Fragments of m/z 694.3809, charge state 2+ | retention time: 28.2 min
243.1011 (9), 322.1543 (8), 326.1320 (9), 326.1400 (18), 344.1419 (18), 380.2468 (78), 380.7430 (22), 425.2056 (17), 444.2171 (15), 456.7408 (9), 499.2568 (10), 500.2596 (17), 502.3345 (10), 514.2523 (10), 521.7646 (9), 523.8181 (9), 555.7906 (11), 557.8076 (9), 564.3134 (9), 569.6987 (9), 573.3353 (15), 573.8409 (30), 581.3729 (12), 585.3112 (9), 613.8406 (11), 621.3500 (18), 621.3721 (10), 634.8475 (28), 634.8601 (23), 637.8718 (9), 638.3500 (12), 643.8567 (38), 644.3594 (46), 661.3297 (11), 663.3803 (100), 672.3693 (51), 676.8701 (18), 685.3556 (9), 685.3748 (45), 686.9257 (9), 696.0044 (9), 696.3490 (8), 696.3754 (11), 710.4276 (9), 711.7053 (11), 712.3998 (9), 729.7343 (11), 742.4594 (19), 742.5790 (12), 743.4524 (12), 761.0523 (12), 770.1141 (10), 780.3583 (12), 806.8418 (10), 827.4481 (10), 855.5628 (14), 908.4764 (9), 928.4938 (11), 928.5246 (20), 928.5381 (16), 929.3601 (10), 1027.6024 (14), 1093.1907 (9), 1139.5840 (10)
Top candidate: (+42.01)-AETVADTRRLIT
Estimated probability: 0.99
Modified residues: acetylation on the N-terminus | Chemical formula: C58H102N18O21 | Calculated mass: 1386.7467 Da | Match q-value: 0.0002 | Protein's organism: Mus musculus | Residues whose order the peaks leave open: A1-E2, V4-A5, T7-R8
Explained peaks: 380.2468 y6^2+ | 685.3748 precursor-H2O^2+ | 634.8475 b11^2+ | 928.5246 y8-NH3 | 742.4594 y6-NH3 | 344.1419 b3 | 425.2056 b4-H2O | 573.3353 y10^2+ | 444.2171 internal ADTR | 1027.6024 y9-NH3 | 514.2523 b5 | 502.3345 y4 | 243.1011 b2 | 326.1320 b3-H2O | 521.7646 b9^2+

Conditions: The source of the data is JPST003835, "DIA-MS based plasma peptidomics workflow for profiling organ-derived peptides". The sample analysed here came from Mus musculus. The sample: material: liver; extract: endogenous peptide extract. The experiment did not involve protease digestion of the sample. Measurements were performed with timsTOF HT as the instrument.